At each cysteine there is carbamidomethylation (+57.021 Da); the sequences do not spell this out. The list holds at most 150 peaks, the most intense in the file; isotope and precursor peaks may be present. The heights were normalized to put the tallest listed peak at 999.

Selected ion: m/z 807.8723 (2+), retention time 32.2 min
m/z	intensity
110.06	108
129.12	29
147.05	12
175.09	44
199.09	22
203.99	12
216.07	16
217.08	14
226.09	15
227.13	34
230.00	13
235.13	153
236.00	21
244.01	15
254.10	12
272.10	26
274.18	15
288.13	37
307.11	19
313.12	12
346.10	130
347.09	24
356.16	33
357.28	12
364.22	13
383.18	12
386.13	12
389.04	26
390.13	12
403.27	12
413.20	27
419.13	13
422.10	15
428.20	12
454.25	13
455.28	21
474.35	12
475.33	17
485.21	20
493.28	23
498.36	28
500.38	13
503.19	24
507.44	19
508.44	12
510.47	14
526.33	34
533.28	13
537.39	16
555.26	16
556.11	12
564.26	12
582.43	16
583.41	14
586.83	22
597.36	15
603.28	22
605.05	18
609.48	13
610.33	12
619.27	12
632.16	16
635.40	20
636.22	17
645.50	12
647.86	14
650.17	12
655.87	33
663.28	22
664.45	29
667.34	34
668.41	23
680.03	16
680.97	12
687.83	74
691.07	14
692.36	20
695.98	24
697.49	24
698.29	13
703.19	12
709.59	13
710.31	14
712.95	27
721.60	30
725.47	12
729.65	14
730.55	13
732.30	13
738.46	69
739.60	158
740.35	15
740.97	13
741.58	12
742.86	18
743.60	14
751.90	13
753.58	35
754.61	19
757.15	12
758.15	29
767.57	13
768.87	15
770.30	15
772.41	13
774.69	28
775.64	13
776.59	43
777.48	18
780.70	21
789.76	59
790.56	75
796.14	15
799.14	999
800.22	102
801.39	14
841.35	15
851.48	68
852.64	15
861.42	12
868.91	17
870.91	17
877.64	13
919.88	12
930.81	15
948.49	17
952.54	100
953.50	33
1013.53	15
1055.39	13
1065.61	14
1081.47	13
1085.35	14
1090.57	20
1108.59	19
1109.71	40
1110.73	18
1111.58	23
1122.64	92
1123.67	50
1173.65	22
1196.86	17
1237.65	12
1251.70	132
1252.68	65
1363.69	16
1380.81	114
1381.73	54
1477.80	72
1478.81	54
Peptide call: HPEEGLTLACATCR
Assignment confidence: very strong, 99%
Not ruled out: -
Modified residues: only the fixed ones | Precursor error: +0.6 ppm | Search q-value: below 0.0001 | Protein: B-box zinc finger domain-containing protein (TGME49_271880, S8EYN4) | Residues: 196-209 | Measured neutral mass: 1613.730 Da
Matched peaks:
- 175.09: y1
- 667.34: y5
- 738.46: y6
- 851.48: y7
- 952.54: y8
- 1122.64: y10
- 1251.70: y11
- 1380.81: y12
- 1477.80: y13
- 739.60: y13(2+)
- 235.13: b2
- 493.28: b4
- 663.28: b6
- 346.10: b3-18
- 635.40: a6
- 799.14: precursor-18(2+)
- 852.64: y7 iso1
- 953.50: y8 iso1
- 1123.67: y10 iso1
- 1381.73: y12 iso1
- 1478.81: y13 iso1

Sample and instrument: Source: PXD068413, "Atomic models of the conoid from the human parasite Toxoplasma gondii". Taxonomy: Toxoplasma gondii. Cryo-EM structures of the Toxoplasma gondii conoid complexes were determined and conoid proteins identified. Proteomics of isolated conoid preparations (gel-separated, pooled sections) supported protein identification; a single run is deposited. Protease for the digest: trypsin. Data were collected on Orbitrap Eclipse. Fragment m/z values are accurate only to about 0.5.